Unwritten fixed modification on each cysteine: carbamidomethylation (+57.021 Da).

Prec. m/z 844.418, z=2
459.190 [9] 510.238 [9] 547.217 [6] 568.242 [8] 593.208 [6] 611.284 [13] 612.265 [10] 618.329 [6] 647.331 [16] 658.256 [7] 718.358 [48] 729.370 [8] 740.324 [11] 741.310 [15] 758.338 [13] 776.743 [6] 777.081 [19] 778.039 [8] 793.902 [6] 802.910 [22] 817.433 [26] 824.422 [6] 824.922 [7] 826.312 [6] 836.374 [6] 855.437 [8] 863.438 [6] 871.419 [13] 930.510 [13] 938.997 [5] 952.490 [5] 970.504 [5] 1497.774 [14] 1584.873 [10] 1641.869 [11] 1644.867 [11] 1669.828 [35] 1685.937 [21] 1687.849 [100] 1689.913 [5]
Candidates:
1. TAGNDGLELVANDSGVR (very likely)
Formula: C68H114N22O28
Monoisotopic mass: 1686.8173 Da
Matched intensity: 51%
Bond coverage: 5 of 16
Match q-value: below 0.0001
From protein: At5g02890 (At5g02890, Q9LYZ6)
Order not fixed by the main ion series: A2-D5, G6-E8, A11-R17
Matched peaks:
459.190 [9] [b5] 510.238 [9] [?] 547.217 [6] [?] 568.242 [8] [?] 593.208 [6] [?] 611.284 [13] [b7-H2O] 612.265 [10] [b7-NH3] 618.329 [6] [?] 647.331 [16] [?] 658.256 [7] [?] 718.358 [48] [y7] 729.370 [8] [?] 740.324 [11] [b8-H2O] 741.310 [15] [b8-NH3] 758.338 [13] [b8] 776.743 [6] [?] 777.081 [19] [?] 778.039 [8] [?] 793.902 [6] [y16(2+)] 802.910 [22] [?] 817.433 [26] [y8] 824.422 [6] [?] 824.922 [7] [?] 826.312 [6] [?] 836.374 [6] [?] 855.437 [8] [?] 863.438 [6] [?] 871.419 [13] [b9] 930.510 [13] [y9] 938.997 [5] [?] 952.490 [5] [b10-H2O] 970.504 [5] [b10] 1497.774 [14] [?] 1584.873 [10] [?] 1641.869 [11] [?] 1644.867 [11] [?] 1669.828 [35] [?] 1685.937 [21] [?] 1687.849 [100] [precursor] 1689.913 [5] [?]

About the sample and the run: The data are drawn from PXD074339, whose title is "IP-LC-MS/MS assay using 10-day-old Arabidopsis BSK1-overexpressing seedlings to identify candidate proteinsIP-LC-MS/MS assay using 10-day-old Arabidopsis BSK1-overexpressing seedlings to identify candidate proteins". The sample was sourced from Arabidopsis thaliana. Seedling proteins extracted in sucrose/Tris buffer, anti-GFP magnetic bead immunoprecipitation, DTT reduction, iodoacetamide alkylation, trypsin digestion; Easy-nLC 1200 coupled to timsTOF Pro LC-MS/MS. Sample conditions: material: seedlings; time: 10 days; extract: anti-GFP immunoprecipitation. Cleavage enzyme: trypsin. Fragmentation was carried out by CID, with timsTOF Pro as the instrument.